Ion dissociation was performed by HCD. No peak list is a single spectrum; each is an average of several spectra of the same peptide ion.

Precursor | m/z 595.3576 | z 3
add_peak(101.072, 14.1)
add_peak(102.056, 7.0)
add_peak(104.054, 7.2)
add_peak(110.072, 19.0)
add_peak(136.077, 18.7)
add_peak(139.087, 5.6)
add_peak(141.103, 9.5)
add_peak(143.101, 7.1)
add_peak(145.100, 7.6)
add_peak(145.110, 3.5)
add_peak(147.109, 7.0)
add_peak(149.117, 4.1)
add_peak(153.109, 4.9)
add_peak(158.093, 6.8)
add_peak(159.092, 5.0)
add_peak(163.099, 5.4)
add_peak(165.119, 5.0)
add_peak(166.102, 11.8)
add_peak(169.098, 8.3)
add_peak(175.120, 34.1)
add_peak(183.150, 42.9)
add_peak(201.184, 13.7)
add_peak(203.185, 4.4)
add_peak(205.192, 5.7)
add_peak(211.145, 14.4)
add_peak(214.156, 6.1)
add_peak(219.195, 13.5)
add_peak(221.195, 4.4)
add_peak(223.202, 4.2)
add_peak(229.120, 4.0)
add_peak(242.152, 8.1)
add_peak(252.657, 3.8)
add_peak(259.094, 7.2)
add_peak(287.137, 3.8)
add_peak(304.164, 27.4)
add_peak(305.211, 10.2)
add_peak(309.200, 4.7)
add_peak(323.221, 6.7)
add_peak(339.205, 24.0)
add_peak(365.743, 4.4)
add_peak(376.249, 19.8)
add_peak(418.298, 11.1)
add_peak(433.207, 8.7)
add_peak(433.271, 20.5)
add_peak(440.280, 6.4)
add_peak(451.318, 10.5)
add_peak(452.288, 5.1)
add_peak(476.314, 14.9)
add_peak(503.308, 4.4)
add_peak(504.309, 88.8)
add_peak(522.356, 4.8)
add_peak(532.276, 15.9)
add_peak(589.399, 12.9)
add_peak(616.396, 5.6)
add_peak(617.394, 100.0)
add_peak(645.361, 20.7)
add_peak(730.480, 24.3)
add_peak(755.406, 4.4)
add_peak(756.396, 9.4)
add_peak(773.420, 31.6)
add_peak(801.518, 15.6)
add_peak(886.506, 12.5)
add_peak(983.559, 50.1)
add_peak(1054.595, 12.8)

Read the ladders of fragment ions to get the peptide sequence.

With a charge of 3+, the precursor at m/z 595.3576 amounts to 1783.051 Da as a neutral molecule.

y series from the C-terminal end, starting value H2O + H+ (19.018):
y1 175.120: +156.102 = R
y2 304.164: +129.044 = E
y3 433.207: +129.043 = E
y4 532.276: +99.069 = V
y5 645.361: +113.085 = L/I
y6 773.420: +128.059 = Q
y7 886.506: +113.086 = L/I
y8 983.559: +97.053 = P
y9 1054.595: +71.036 = A
Mass difference, last y ion to MH+: 729.46 = an unassigned stretch

b fragments, read from the N-terminus, starting with one proton (1.007):
b1 376.249: +375.242 = A with the terminal +304.21
b2 433.271: +57.022 = G
b3 504.309: +71.038 = A
b4 617.394: +113.085 = L/I
b5 730.480: +113.086 = L/I
b6 801.518: +71.038 = A

The assignment is [iTRAQ8plex]-AGALIAPIQIVEER, and calculation gives its mass as 1783.051 Da. The mass differences alone cannot distinguish L from I.

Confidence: high, 99%
Fragment annotation:
* 175.120 = y1
* 304.164 = y2
* 433.207 = y3
* 532.276 = y4
* 645.361 = y5
* 773.420 = y6
* 886.506 = y7
* 983.559 = y8
* 1054.595 = y9
* 376.249 = b1
* 433.271 = b2
* 504.309 = b3
* 617.394 = b4
* 730.480 = b5
* 801.518 = b6
* 158.093 = y1-NH3
* 287.137 = y2-NH3
* 755.406 = y6-H2O
* 756.396 = y6-NH3
* 476.314 = a3
* 589.399 = a4
* 141.103 = internal AP-CO
* 169.098 = internal AP
* 183.150 = internal PI-CO
* 211.145 = internal PI
* 214.156 = internal IQ-CO
* 229.120 = internal VE
* 242.152 = internal IQ
* 259.094 = internal EE
* 339.205 = internal PIQ
* 452.288 = internal PIQI
* 101.072 = immonium Q
* 102.056 = immonium E
* 305.211 = cleaved tag